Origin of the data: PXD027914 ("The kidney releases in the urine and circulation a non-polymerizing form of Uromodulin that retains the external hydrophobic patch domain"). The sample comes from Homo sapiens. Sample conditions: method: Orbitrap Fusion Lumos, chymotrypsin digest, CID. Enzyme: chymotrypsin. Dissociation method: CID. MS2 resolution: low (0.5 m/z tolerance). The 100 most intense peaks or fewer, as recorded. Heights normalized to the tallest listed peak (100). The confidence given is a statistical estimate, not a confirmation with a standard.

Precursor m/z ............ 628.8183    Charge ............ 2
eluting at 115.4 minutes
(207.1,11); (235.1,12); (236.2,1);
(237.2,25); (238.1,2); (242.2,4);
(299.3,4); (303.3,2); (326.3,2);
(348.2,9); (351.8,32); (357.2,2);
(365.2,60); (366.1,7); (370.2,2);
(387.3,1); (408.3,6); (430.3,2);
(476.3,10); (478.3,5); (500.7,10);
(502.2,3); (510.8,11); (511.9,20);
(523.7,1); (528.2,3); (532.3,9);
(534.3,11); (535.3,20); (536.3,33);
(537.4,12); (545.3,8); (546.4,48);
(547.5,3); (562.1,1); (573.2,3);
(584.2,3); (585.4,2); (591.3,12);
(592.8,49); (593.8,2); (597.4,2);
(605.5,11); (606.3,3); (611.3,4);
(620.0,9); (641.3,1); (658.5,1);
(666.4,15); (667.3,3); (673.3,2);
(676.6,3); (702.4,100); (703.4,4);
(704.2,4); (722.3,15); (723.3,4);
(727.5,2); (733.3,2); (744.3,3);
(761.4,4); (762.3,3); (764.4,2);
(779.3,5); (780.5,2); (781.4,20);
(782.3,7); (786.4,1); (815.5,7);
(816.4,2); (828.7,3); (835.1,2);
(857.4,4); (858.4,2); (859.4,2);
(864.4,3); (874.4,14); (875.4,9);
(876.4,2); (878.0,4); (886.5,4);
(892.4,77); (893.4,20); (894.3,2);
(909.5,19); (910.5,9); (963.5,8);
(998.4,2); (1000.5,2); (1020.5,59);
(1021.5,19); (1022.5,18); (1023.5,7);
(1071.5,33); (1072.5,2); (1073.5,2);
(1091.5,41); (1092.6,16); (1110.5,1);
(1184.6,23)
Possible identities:
1. SFLQDMGLKAF	90%
Modified residues: none | Molecular formula: C58H89N13O16S | Monoisotopic mass: 1255.6271 Da | Share of listed intensity explained: 58% | Cleavages seen: 10 of 10 | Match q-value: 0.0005 | Species: Bos taurus | Residues the ladder does not order: none
Ion assignments: a2 207.1, b2 235.1, y2 237.2, b3 348.2, y3 365.2, y3 iso1 366.1, b4 476.3, y4 478.3, b9^2 510.8, y9^2 511.9, y5 535.3, b10^2 546.4, b5-H2O 573.2, y10^2 585.4, b5 591.3, precursor-H2O^2 620.0, y6 666.4, y6 iso1 667.3, b6 722.3, b6 iso1 723.3, b7-H2O 761.4, y7-NH3 764.4, b7 779.3, b7 iso1 780.5, y7 781.4, y7 iso1 782.3, a8 864.4, b8-H2O 874.4, b8 892.4, b8 iso1 893.4, y8 909.5, y8 iso1 910.5, b9 1020.5, b9 iso1 1021.5, y9 1022.5, y9 iso1 1023.5, b10-H2O 1073.5, b10 1091.5, b10 iso1 1092.6